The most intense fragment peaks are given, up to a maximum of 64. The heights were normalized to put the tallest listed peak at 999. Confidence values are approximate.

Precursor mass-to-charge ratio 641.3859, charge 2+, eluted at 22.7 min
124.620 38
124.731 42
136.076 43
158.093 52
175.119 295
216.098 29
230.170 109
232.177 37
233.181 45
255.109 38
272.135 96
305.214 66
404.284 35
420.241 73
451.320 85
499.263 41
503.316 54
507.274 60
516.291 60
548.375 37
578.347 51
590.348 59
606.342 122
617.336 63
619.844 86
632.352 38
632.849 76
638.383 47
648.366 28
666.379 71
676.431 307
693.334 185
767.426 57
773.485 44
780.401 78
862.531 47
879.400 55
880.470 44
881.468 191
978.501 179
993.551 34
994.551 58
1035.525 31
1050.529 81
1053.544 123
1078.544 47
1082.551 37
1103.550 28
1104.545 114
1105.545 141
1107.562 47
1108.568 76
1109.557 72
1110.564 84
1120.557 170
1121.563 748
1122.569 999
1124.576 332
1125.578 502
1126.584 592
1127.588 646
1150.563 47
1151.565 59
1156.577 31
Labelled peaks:
451.32,y1 +K[TMTpro]
676.43,y4 +PGA
862.53,y6 +SV
420.24,b1 +[TMTpro]-D
507.27,b2 +S
606.34,b3 +V
578.35,a3
305.21,cleaved tag
Best hit: [TMTpro]-DSVPGAK[TMTpro]
ID confidence: 85%
Mods: a TMTpro tag on the N-terminus and a TMTpro tag on K7
Error: -1.0 ppm
Taxon: Mus musculus
Precursor neutral mass: 1280.757 Da

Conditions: Sample: Mus musculus. Sample conditions: extract: streptavidin-enriched biotinylated proteins; fraction: fraction 5. Digestion protease: trypsin. The fragments were produced by HCD.